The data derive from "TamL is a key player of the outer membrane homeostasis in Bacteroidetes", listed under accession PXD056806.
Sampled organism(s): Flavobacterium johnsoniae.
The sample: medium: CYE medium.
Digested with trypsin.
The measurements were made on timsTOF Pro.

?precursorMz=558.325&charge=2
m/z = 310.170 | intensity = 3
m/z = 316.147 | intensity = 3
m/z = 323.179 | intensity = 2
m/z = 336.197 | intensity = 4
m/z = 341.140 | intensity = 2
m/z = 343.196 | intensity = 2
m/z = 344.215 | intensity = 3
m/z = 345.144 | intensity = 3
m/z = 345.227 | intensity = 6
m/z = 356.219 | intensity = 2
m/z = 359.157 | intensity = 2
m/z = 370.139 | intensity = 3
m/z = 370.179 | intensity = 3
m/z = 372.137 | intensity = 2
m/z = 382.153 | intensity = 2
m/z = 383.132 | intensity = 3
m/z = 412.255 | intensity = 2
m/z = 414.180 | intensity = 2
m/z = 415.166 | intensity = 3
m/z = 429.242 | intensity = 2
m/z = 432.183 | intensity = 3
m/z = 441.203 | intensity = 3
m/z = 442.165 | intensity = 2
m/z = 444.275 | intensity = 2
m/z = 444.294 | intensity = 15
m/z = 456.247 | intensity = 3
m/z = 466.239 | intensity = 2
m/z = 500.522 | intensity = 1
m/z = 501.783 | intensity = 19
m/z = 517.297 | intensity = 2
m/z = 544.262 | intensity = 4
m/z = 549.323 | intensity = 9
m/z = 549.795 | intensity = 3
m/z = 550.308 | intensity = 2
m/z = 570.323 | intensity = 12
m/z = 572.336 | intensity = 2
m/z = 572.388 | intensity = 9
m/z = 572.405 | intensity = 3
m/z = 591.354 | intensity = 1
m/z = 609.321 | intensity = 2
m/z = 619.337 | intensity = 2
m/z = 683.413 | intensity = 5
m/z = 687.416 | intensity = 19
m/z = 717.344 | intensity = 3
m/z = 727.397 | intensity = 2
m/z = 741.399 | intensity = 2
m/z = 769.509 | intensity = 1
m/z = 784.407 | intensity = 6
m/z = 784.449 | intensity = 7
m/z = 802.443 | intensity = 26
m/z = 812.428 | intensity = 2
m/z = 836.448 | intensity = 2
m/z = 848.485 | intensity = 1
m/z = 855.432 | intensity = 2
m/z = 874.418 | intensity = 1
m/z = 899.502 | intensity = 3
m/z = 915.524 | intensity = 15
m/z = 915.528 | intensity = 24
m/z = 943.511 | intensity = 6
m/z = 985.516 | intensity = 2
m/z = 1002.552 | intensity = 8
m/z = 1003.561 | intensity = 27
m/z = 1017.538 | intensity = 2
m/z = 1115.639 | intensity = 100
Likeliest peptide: LSIDDKVVAR
Estimated confidence: near certain
Alternative assignments: none close
Elemental formula: C48H86N14O16
Cleavages seen: 7 of 9
Organism: Flavobacterium johnsoniae
Order not shown by the fragments: V8-R10
Annotated peaks:
| m/z | ion |
|---|---|
| 343.196 | int(DKV) |
| 344.215 | y6++ |
| 345.227 | y3 |
| 359.157 | int(DDK) |
| 444.294 | y4 |
| 501.783 | y9++ |
| 544.262 | b5 |
| 549.323 | parent-H2O++ |
| 572.388 | y5 |
| 687.416 | y6 |
| 802.443 | y7 |
| 915.528 | y8 |
| 1002.552 | y9 |
| 1115.639 | parent |